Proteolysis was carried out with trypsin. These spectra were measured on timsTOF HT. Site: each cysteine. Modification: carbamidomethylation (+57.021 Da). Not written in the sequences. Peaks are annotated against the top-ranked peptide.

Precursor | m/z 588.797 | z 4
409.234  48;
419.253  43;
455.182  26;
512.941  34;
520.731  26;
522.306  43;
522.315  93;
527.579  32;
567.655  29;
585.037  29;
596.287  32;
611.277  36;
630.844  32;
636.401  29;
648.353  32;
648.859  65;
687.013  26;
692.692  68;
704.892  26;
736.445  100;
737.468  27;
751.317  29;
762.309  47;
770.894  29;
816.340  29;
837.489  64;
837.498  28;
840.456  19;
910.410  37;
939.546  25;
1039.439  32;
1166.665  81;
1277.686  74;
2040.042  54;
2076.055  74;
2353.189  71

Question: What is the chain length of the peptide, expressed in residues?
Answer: Residues: 19.

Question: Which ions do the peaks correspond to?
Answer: y3 (409.234); y4 (522.315); y6 (736.445); y7 (837.498); y7²⁺ (419.253); y10 (1166.665); y11²⁺ (648.353); y12²⁺ (704.892); y17 (2076.055); y17³⁺ (692.692); b6 (816.340); y11-H2O (1277.686); b8-NH3²⁺ (520.731)

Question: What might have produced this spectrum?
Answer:
- FETDHWQLEEVTTTLLHPR [99%]

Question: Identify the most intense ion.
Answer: mz=736.445; ion=y6; description=the last 6 residues (TLLHPR), charge 1+